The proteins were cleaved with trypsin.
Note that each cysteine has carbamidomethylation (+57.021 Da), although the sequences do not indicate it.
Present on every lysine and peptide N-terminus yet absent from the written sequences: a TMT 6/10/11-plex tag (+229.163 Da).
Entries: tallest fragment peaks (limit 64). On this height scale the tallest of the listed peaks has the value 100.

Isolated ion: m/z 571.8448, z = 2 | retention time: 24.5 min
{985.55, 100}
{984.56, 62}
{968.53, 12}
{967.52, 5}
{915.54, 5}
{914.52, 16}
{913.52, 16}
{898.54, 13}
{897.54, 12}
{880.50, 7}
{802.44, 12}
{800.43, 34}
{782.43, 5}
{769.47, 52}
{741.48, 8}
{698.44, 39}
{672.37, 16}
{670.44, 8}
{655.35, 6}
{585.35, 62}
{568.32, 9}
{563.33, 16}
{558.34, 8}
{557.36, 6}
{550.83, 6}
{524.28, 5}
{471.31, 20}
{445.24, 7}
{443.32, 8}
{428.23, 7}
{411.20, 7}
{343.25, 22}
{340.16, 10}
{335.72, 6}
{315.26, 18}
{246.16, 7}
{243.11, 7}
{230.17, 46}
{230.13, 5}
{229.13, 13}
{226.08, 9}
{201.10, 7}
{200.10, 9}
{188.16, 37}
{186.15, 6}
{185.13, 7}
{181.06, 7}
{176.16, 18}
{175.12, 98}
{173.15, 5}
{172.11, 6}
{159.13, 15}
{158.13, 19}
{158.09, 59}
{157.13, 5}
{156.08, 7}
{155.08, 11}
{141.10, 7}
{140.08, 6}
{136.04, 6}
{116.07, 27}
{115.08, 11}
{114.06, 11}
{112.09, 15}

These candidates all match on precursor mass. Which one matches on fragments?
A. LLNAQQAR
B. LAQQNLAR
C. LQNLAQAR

Option C, LQNLAQAR. Counting the matched b and y ions gives 6 for A, 5 for B and 12 for C.

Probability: 0.99
Fragment matches:
mz,ion
112.09,imm. R-NH3
157.13,int. LA-CO
158.09,y1-NH3
172.11,int. AQ-CO
175.12,y1
185.13,int. LA
200.10,int. AQ
229.13,y2-NH3
230.17,tag ion
243.11,int. QN
246.16,y2
315.26,a1
343.25,b1
428.23,y4-NH3
443.32,a2
445.24,y4
471.31,b2
557.36,a3
558.34,y5
563.33,precursor-NH3++
568.32,b3-NH3
585.35,b3
655.35,y6-NH3
670.44,a4
672.37,y6
698.44,b4
741.48,a5
769.47,b5
800.43,y7
880.50,b6-NH3
897.54,b6
898.54,b6 13C